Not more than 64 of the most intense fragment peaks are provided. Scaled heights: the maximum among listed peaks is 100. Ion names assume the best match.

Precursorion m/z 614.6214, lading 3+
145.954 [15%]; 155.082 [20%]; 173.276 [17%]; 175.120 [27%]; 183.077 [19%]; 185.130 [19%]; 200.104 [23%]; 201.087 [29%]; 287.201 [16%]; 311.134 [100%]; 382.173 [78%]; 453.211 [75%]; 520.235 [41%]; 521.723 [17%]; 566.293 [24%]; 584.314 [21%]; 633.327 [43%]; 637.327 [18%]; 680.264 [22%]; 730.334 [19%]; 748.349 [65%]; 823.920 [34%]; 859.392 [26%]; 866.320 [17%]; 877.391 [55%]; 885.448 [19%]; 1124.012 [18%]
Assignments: no ion series assigned
Top hit: no reliable match
Measured neutral mass: 1840.842 Da

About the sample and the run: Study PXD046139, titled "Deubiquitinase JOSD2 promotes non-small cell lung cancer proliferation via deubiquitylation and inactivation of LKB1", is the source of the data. Sample from Homo sapiens. Sample details: material: cell lysate affinity pull-down. For digestion, trypsin was used. The measurements used Q Exactive Plus as the mass spectrometer and HCD for fragmentation.